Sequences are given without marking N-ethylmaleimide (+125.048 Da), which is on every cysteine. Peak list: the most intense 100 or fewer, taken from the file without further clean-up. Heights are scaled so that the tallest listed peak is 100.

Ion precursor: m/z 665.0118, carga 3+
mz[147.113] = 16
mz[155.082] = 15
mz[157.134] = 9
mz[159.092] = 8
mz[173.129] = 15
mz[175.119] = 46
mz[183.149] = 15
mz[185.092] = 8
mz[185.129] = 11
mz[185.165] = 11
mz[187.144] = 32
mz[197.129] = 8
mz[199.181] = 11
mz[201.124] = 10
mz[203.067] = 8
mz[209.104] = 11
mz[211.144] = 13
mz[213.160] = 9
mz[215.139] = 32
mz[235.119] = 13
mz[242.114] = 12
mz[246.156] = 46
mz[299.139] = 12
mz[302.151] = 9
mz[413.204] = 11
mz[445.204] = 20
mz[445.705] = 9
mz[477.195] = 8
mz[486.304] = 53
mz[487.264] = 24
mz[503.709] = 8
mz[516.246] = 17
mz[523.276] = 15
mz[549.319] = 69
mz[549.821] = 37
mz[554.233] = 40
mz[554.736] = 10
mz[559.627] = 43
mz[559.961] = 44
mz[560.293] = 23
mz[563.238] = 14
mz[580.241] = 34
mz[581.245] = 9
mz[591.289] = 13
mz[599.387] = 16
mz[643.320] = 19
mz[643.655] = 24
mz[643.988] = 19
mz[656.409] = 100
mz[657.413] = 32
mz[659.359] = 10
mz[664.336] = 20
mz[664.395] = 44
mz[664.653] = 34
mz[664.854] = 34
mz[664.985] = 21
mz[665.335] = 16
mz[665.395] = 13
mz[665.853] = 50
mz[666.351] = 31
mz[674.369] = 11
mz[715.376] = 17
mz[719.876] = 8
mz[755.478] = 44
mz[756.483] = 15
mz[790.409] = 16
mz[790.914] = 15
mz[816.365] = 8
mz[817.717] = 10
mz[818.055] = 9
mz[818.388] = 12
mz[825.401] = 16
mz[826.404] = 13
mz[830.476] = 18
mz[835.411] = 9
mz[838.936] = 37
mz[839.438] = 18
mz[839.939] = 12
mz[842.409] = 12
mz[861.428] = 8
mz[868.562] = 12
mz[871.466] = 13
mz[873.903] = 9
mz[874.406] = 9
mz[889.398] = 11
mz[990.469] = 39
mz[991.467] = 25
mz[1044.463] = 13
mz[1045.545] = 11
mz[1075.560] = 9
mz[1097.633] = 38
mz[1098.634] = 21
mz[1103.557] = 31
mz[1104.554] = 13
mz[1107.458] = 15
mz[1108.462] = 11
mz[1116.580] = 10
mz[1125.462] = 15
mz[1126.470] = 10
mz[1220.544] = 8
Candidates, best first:
1) SPM(+15.99)YSHFSATLVGLPTIR [0.90]
PTMs: oxidation on M3 | Calculated monoisotopic mass: 1992.0139 Da | Mass error: -0.2 ppm | Bonds covered: 8 of 17 | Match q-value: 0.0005 | Order taken from the database: S1-P2, M3-S8, A9-T10, P15-I17
Peak assignments:
175.119 y1
486.304 y4
599.387 y5
656.409 y6
755.478 y7
868.562 y8
185.092 b2
477.195 b8^2
1125.462 b10
563.238 b10^2
503.709 b9-H2O^2
1107.458 b10-H2O
554.233 b10-H2O^2
1220.544 b11-H2O
554.736 b10-H2O^2 isotope
657.413 y6 isotope
756.483 y7 isotope
1108.462 b10-H2O isotope
1126.470 b10 isotope

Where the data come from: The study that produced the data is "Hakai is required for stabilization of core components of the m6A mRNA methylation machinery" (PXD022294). Sample species: Drosophila melanogaster. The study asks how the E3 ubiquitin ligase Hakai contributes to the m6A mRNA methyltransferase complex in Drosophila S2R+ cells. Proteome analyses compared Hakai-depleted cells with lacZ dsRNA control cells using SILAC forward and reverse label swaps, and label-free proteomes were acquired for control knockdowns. Recorded for this sample: strain: S2R+; material: cells; genotype: control knockdown (lacZ dsRNA). The protease here was trypsin. Instrument = Q Exactive Plus; fragmentation = HCD.